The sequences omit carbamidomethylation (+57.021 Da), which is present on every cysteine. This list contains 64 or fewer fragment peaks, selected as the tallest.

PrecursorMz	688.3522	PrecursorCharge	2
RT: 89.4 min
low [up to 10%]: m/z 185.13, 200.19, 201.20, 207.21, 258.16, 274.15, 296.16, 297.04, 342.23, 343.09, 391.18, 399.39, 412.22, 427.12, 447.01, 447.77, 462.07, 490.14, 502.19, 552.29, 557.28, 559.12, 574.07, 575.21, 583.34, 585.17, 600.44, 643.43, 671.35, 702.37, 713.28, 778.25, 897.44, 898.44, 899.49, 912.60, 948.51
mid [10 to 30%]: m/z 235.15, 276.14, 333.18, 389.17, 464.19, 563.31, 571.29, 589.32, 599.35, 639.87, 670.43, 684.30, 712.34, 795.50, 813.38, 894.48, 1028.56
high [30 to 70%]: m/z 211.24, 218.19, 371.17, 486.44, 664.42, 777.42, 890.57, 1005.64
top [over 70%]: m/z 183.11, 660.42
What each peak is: 218.19 y2 +AK; 333.18 y3 +D; 464.19 y4 +M; 563.31 y5 +V; 664.42 y6 +T; 777.42 y7 +L; 389.17 y7^2; 890.57 y8 +L; 1005.64 y9 +D; 583.34 y10^2 +C; 639.87 y11^2 +L; 211.24 b2 +PL; 371.17 b3 +C; 599.35 b5 +DL; 712.34 b6 +L; 813.38 b7 +T; 912.60 b8 +V; 200.19 y2-H2O; 795.50 b7-H2O; 894.48 b8-H2O; 183.11 a2; 571.29 a5; 600.44 b5+i; 713.28 b6+i; 778.25 y7+i
Rank 1: PLCDLLTVMDAK (99%)
Modifications: only the fixed ones
Elemental formula: C59H102N14O19S2
Theoretical neutral mass: 1374.6887 Da
Mass error: +0.8 ppm
Intensity explained: 61%
Bonds covered: 10 of 11
From protein: Importin subunit alpha-5 (Kpna1, Q60960)
Location: 427-438
Organism: Mus musculus
Neutral mass: 1374.690 Da

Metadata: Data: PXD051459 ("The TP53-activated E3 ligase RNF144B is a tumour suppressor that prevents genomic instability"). The sample was sourced from Mus musculus. Sample conditions: material: oncogene-expressing (E1A, HRas G12V) mouse embryonic fibroblasts; genotype: control shRNA (Renilla); medium: DMEM with 10% FBS. Proteins were cut into peptides with trypsin. Acquisition: HCD on Orbitrap Eclipse. Fragment m/z values are accurate only to about 0.5.